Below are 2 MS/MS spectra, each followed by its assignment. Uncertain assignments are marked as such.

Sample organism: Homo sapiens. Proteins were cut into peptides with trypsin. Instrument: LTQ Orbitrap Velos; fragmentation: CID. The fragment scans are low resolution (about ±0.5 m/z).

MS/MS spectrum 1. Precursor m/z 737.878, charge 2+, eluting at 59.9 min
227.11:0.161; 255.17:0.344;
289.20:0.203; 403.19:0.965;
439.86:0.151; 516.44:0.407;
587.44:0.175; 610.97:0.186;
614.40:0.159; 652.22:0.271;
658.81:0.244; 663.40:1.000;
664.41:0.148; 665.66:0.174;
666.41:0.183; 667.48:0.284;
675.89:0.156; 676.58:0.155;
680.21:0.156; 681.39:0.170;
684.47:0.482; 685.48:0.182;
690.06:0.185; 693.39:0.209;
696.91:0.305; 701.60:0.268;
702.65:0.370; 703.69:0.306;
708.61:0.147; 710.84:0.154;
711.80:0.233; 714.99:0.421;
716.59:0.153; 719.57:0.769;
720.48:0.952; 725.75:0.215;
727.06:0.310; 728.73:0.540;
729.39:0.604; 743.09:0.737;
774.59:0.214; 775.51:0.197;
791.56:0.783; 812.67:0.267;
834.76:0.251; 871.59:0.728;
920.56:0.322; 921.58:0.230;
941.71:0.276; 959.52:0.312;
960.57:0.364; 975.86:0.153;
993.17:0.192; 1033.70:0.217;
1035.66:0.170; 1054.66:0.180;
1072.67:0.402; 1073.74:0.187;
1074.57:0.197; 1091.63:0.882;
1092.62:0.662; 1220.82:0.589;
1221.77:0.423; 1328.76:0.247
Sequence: [+42.0106]-VLEGNEQFINAAK, probability 0.80; else another sequence or form, probability 0.20
Peaks accounted for:
227.11:0.161 (a2); 255.17:0.344 (b2);
289.20:0.203 (y3); 403.19:0.965 (y4);
439.86:0.151 (unknown); 516.44:0.407 (y5);
587.44:0.175 (unknown); 610.97:0.186 (y11(2+));
614.40:0.159 (unknown); 652.22:0.271 (unknown);
658.81:0.244 (unknown); 663.40:1.000 (y6);
664.41:0.148 (y6 M+1); 665.66:0.174 (unknown);
666.41:0.183 (b6-18); 667.48:0.284 (y12(2+) or b6-17);
675.89:0.156 (unknown); 676.58:0.155 (unknown);
680.21:0.156 (unknown); 681.39:0.170 (unknown);
684.47:0.482 (b6); 685.48:0.182 (b6 M+1);
690.06:0.185 (unknown); 693.39:0.209 (unknown);
696.91:0.305 (unknown); 701.60:0.268 (unknown);
702.65:0.370 (unknown); 703.69:0.306 (unknown);
708.61:0.147 (unknown); 710.84:0.154 (unknown);
711.80:0.233 (unknown); 714.99:0.421 (unknown);
716.59:0.153 (unknown); 719.57:0.769 (unknown);
720.48:0.952 (unknown); 725.75:0.215 (unknown);
727.06:0.310 (unknown); 728.73:0.540 (precursor-18(2+));
729.39:0.604 (unknown); 743.09:0.737 (unknown);
774.59:0.214 (unknown); 775.51:0.197 (unknown);
791.56:0.783 (y7); 812.67:0.267 (b7);
834.76:0.251 (unknown); 871.59:0.728 (unknown);
920.56:0.322 (y8); 921.58:0.230 (y8 M+1);
941.71:0.276 (unknown); 959.52:0.312 (b8);
960.57:0.364 (unknown); 975.86:0.153 (unknown);
993.17:0.192 (unknown); 1033.70:0.217 (unknown);
1035.66:0.170 (unknown); 1054.66:0.180 (b9-18);
1072.67:0.402 (b9); 1073.74:0.187 (b9 M+1);
1074.57:0.197 (y10-17); 1091.63:0.882 (y10);
1092.62:0.662 (y10 M+1); 1220.82:0.589 (y11);
1221.77:0.423 (y11 M+1); 1328.76:0.247 (b12)

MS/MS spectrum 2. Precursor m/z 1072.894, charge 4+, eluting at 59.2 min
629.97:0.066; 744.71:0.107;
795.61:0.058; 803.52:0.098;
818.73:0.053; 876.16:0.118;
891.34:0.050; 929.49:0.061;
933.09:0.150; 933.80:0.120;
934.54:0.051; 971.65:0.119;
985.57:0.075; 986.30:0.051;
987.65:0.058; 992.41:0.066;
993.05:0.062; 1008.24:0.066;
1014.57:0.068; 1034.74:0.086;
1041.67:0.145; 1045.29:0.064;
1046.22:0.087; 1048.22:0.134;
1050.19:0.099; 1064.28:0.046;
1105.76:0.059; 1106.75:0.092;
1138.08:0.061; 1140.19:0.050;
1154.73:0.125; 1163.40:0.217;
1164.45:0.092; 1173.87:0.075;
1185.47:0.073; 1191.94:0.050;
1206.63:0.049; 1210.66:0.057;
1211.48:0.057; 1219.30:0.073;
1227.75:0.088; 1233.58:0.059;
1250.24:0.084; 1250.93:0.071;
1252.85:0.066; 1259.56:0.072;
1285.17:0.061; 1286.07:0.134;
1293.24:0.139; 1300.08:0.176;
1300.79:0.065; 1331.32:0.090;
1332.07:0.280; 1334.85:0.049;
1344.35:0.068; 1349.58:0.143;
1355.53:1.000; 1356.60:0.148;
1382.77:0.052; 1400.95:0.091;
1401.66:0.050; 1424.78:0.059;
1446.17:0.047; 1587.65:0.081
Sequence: [+42.0106]-LAADEDDDDDDEEDDDEDDDDDDFDDEEAEEKAPVKK, probability 0.25; else another sequence or form, probability 0.75
Peaks accounted for:
629.97:0.066 (unknown); 744.71:0.107 (y13(2+));
795.61:0.058 (unknown); 803.52:0.098 (unknown);
818.73:0.053 (unknown); 876.16:0.118 (unknown);
891.34:0.050 (unknown); 929.49:0.061 (unknown);
933.09:0.150 (y16(2+)); 933.80:0.120 (y24(3+));
934.54:0.051 (unknown); 971.65:0.119 (unknown);
985.57:0.075 (unknown); 986.30:0.051 (unknown);
987.65:0.058 (unknown); 992.41:0.066 (unknown);
993.05:0.062 (unknown); 1008.24:0.066 (unknown);
1014.57:0.068 (unknown); 1034.74:0.086 (unknown);
1041.67:0.145 (unknown); 1045.29:0.064 (unknown);
1046.22:0.087 (unknown); 1048.22:0.134 (y18(2+));
1050.19:0.099 (unknown); 1064.28:0.046 (unknown);
1105.76:0.059 (y19(2+)); 1106.75:0.092 (unknown);
1138.08:0.061 (unknown); 1140.19:0.050 (unknown);
1154.73:0.125 (unknown); 1163.40:0.217 (y20(2+));
1164.45:0.092 (unknown); 1173.87:0.075 (unknown);
1185.47:0.073 (unknown); 1191.94:0.050 (unknown);
1206.63:0.049 (unknown); 1210.66:0.057 (unknown);
1211.48:0.057 (unknown); 1219.30:0.073 (unknown);
1227.75:0.088 (y21(2+)); 1233.58:0.059 (unknown);
1250.24:0.084 (unknown); 1250.93:0.071 (unknown);
1252.85:0.066 (unknown); 1259.56:0.072 (unknown);
1285.17:0.061 (y22(2+)); 1286.07:0.134 (unknown);
1293.24:0.139 (unknown); 1300.08:0.176 (unknown);
1300.79:0.065 (unknown); 1331.32:0.090 (y34(3+));
1332.07:0.280 (unknown); 1334.85:0.049 (unknown);
1344.35:0.068 (unknown); 1349.58:0.143 (unknown);
1355.53:1.000 (unknown); 1356.60:0.148 (unknown);
1382.77:0.052 (unknown); 1400.95:0.091 (unknown);
1401.66:0.050 (b24(2+)); 1424.78:0.059 (unknown);
1446.17:0.047 (unknown); 1587.65:0.081 (b14-18)